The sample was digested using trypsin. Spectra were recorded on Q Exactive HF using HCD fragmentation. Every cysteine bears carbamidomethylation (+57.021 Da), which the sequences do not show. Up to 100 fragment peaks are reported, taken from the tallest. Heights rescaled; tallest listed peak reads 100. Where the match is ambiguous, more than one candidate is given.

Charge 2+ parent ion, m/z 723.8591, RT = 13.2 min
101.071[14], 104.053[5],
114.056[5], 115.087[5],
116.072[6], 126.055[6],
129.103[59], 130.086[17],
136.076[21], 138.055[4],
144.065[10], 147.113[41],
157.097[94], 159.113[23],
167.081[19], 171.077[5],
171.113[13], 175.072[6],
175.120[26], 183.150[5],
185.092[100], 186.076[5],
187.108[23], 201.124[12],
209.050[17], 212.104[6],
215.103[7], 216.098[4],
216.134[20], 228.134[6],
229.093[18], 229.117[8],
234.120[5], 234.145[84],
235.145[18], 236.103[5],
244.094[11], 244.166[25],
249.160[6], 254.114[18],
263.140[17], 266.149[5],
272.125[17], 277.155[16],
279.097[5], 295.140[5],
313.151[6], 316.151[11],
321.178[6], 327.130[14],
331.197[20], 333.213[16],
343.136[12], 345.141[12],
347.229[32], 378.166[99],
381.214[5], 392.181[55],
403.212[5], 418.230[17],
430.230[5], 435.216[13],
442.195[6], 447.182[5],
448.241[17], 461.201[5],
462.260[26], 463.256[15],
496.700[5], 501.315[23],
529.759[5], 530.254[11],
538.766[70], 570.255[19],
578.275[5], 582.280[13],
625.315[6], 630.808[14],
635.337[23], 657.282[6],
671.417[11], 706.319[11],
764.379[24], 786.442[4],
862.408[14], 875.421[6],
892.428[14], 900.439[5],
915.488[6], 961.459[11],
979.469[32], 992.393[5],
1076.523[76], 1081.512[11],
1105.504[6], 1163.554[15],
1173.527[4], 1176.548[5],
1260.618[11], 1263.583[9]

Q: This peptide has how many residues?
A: Residues: 14.

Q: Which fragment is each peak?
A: y1 at 147.113; y2 at 234.145; y3 at 321.178; y4 at 435.216; y6 at 635.337; y7 at 764.379; y9 at 979.469; y10 at 1076.523; y10^2+ at 538.766; y11 at 1163.554; y11^2+ at 582.280; y12 at 1260.618; y12^2+ at 630.808; b2 at 187.108; y1-18 at 129.103; y1-17 at 130.086; y2-18 at 216.134; y9-18 at 961.459; y10-18^2+ at 529.759; y10-17^2+ at 530.254; b3-18 at 266.149; a2 at 159.113; int. SPS-18 at 254.114; int. SPS at 272.125; int. PSQ-18 at 295.140; int. PSQ at 313.151; int. SQE-18 at 327.130; int. SQE at 345.141; int. PSQE at 442.195; imm. Q at 101.071

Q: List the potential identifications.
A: VSPSPSQESLNSSK
Posterior probability: 0.99
Close rivals: nothing close